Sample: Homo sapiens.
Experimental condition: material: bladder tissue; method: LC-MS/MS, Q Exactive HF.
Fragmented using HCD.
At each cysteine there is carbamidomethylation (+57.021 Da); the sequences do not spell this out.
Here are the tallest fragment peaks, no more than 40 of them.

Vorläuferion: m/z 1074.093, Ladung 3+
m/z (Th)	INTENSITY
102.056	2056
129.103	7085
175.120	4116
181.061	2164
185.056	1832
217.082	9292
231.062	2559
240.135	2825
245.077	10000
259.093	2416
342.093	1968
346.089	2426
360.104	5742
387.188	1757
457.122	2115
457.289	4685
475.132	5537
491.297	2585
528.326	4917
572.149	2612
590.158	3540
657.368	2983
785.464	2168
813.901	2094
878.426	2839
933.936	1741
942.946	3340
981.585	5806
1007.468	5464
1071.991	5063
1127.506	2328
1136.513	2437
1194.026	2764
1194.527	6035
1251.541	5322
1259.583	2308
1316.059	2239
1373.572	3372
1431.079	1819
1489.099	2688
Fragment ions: b2 (245.077), a2 (217.082), y20^2 iso1 (1194.527), y9 (981.585), b3 (360.104), b4 (475.132), y17^2 (1007.468), y21^2 (1251.541), y18^2 (1071.991), y5 (528.326), y4 (457.289), y1 (175.120), b5 (590.158), y23^2 (1373.572), y16^2 (942.946), y6 (657.368), y15^2 (878.426), y20^2 (1194.026), b5-H2O (572.149), y9^2 (491.297), internal-DD (231.062), y19^2 (1136.513), internal-DDD (346.089), internal-EE (259.093), y19-H2O^2 (1127.506), y22^2 (1316.059), y7 (785.464), b4-H2O (457.122), y14^2 (813.901), a1 (102.056), b3-H2O (342.093), y24^2 (1431.079), y16-H2O^2 (933.936)
Candidate peptides: {"EDDDDEDDEEEEEEEEEEPVKEAPGKR": "99%"}
Mods: none; Bond coverage: 18 of 26; From protein: Nucleolin (NCL, P19338); Protein positions: 254-280; Measured neutral mass: 3219.257 Da; Order not shown by the fragments: E1-D2, P19-V20, P24-K26